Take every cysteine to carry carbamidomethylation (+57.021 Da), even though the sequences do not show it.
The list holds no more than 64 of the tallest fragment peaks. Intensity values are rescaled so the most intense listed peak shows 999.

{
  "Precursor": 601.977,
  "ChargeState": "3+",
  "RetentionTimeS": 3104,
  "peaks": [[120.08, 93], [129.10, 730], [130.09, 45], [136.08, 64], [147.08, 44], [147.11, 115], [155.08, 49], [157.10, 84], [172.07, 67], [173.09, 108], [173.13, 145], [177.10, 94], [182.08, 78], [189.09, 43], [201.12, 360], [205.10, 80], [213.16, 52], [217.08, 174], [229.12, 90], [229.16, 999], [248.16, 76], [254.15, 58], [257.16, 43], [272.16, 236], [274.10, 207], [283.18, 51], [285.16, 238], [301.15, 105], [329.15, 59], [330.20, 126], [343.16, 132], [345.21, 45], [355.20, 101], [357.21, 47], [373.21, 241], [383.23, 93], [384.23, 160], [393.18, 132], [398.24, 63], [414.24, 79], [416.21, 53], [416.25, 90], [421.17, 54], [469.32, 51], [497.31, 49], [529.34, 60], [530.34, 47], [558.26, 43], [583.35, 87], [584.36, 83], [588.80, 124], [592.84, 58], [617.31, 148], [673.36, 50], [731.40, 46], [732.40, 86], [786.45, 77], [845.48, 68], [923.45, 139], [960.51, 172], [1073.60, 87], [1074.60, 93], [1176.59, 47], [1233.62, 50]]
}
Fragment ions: 147.11 (y1 +K), 416.21 (y4 +PGD), 923.45 (y8), 1176.59 (y11 +PGV), 588.80 (y11(2+)), 1233.62 (y12 +G), 617.31 (y12(2+)), 157.10 (b2 +GV), 130.09 (y1-NH3), 301.15 (y3-H2O), 129.10 (a2), 254.15 (VGP internal), 283.18 (KPG internal), 355.20 (PGVT internal), 136.08 (imm. Y)
Proposed peptide: GVVESVGPGVTDYKPGDK
Assignment confidence: probable
Formula: C79H126N20O28
Protein's organism: Danio rerio
Residues whose order the peaks leave open: G1-V2, V3-V6, P8-V10, T11-K14, P15-D17

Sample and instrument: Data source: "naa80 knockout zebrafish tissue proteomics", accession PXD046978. The material is from Danio rerio. Zebrafish carrying CRISPR knockout alleles of naa80, the actin N-terminal acetyltransferase, were used to test whether Naa80 acetylates actins in vivo. Skeletal muscle, heart and gut from wild-type, heterozygous and homozygous (two allele) adult fish were analysed by shotgun proteomics to read actin N-terminal acetylation status. Proteolysis: trypsin. Setup: Orbitrap Exploris 480, HCD.